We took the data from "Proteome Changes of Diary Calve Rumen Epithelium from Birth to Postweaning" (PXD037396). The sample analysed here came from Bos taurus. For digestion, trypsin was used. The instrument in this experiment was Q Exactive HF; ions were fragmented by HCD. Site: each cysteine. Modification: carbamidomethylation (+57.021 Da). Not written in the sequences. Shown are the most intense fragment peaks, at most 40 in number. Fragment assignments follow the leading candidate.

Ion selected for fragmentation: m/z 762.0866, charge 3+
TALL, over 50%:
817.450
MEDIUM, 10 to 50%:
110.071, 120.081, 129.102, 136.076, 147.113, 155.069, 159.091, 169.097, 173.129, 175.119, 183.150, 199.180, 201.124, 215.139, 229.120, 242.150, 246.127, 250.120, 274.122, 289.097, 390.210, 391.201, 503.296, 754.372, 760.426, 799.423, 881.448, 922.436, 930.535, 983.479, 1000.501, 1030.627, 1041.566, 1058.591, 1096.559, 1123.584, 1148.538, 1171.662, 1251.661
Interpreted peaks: [(175.12, "y1 +R"), (390.21, "y4 +GSA"), (503.30, "y5 +I"), (760.43, "y8 +GTV"), (817.45, "y9 +G"), (930.54, "y10 +L"), (1058.59, "y11 +Q"), (1171.66, "y12 +I"), (799.42, "b7"), (1000.50, "b9 +SN"), (1041.57, "y11-17"), (1096.56, "b10-17"), (173.13, "int(LS-28)"), (201.12, "int(LS)"), (242.15, "int(IQ)"), (159.09, "W immonium")]
First choice: QANWLSVSNIIQLGGTVIGSAR
Conf.: 90%
Molecular formula: C100H166N30O31; Theoretical neutral mass: 2283.2335 Da; Error: +1.9 ppm; Share of listed intensity explained: 48%; Cleavages seen: 10 of 21; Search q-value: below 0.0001; Protein: ATP-dependent 6-phosphofructokinase, liver type (PFKL, A1A4J1); Residues: 67-88; Protein's organism: Bos taurus; Precursor neutral mass: 2283.238 Da